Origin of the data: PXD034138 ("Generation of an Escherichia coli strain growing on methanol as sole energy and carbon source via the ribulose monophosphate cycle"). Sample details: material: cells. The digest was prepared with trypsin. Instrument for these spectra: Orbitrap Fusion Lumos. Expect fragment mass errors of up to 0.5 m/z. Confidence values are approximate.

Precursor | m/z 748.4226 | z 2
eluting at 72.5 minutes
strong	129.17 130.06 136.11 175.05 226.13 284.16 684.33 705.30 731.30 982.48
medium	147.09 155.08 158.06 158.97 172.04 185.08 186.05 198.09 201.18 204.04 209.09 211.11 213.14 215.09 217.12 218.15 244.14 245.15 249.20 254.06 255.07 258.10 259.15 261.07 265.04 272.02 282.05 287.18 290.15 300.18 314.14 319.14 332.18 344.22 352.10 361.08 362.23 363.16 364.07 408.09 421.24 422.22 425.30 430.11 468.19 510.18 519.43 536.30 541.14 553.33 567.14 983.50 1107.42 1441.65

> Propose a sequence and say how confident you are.
* KNGTLPWLRPDAK	0.99

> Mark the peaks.
y1 147.09; y2 218.15; y4 430.11; y8 982.48; y12++ 684.33; b3 300.18; y1-H2O 129.17; y2-NH3 201.18; b2-NH3 226.13; b3-H2O 282.05; a2 215.09; a3 272.02; imm(W) 158.97; y8 13C 983.50

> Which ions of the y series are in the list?
y1, y2, y4, y8 and y12.

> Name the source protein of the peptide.
S-adenosylmethionine synthase (metK, P0A819), residues 154 to 166.

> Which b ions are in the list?
b3.